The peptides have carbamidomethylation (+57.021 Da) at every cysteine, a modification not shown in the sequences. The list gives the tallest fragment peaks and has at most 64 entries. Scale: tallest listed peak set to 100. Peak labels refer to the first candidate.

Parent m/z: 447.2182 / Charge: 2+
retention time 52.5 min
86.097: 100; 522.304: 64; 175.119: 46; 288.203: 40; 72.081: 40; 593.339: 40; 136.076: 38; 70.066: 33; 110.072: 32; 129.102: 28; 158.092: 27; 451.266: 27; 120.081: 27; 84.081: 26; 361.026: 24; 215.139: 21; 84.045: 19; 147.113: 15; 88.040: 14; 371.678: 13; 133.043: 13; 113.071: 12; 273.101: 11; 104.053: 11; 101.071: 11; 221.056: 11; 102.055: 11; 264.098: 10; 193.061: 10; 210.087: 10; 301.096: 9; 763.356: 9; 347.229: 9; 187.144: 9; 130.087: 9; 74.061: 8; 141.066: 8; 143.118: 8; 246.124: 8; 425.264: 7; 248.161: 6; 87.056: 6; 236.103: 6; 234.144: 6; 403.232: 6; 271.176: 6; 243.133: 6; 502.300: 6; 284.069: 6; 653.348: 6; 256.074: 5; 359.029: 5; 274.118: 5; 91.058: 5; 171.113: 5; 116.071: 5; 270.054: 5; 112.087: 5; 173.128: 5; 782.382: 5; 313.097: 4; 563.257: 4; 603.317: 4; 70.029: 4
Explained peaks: 175.119 is y1, 288.203 is y2, 451.266 is y3, 522.304 is y4, 593.339 is y5, 141.066 is b1, 301.096 is b2, 158.092 is y1-17, 271.176 is y2-17, 284.069 is b2-17, 113.071 is a1, 273.101 is a2, 86.097 is immonium L/I, 87.056 is immonium N, 112.087 is immonium R-17, 133.043 is immonium C(cam), 136.076 is immonium Y
Sequence: [Delta:H(2)C(2)]-NCAAYLR [90%]
Modified residues: an acetaldehyde adduct on the N-terminus
Precursor error: -0.8 ppm
Bond coverage: 6 of 6
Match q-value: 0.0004

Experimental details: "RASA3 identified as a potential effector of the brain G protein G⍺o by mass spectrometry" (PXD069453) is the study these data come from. The sample was sourced from Mus musculus. Sample conditions: material: whole brain lysate immunoprecipitate; treatment: anti-Gαo IP, GDP; dose: 100 µM nucleotide; extract: gel plug in-gel tryptic digest. The proteins were cleaved with trypsin. Mass spectrometer: Q Exactive Plus.